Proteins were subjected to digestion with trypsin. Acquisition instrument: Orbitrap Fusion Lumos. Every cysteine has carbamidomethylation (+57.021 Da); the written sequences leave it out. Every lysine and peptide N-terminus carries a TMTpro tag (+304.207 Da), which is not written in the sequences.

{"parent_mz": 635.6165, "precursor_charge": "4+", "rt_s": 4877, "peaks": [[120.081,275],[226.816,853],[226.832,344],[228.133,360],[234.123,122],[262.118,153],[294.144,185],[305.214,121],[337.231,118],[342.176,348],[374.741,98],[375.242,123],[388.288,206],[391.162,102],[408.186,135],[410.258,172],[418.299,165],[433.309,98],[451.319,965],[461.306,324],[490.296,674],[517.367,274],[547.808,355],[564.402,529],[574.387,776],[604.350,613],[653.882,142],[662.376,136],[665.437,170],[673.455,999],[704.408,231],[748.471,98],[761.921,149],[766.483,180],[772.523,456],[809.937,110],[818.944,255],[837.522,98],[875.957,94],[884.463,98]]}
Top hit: GVLVVMNDTVLDGRDVTK, very strong
Error: +1.3 ppm; Share of listed intensity explained: 55%; Precursor neutral mass: 2538.437 Da
Ions assigned:
ion	m/z
y1	451.319
y6^2+	490.296
y7^2+	547.808
y8^2+	604.350
y9^2+	653.882
y10^2+	704.408
y11^2+	761.921
y12^2+	818.944
y13^2+	884.463
b2	461.306
b3	574.387
b4	673.455
b5	772.523
y12-H2O^2+	809.937
y13-NH3^2+	875.957
a2	433.309
cleaved tag	305.214